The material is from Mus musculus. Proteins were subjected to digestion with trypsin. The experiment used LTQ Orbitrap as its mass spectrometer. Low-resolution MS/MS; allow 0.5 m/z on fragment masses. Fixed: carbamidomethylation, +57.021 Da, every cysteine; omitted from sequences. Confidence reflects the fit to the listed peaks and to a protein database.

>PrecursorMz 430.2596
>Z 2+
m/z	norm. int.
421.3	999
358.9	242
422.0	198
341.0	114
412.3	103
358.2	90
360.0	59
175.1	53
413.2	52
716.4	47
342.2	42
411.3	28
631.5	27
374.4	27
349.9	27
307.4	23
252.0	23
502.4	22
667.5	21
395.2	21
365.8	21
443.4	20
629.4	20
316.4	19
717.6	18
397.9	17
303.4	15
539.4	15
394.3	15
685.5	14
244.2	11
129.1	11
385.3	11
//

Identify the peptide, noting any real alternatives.
EVEKAKR (99%)

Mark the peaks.
y1: 175.1
y3: 374.4
y4: 502.4
y4²⁺: 252.0
y5: 631.5
y6²⁺: 365.8
b3: 358.2
b6-H2O: 667.5
p-H2O²⁺: 421.3

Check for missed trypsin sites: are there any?
2 skipped, after K4 and K6.

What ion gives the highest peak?
Peak at m/z 421.3, assigned p-H2O²⁺: the whole peptide after loss of water.

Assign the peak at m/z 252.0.
Ion y4²⁺ is the peak at m/z 252.0: the last 4 residues (KAKR), charge 2+.

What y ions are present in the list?
y1, y3, y4, y5 and y6.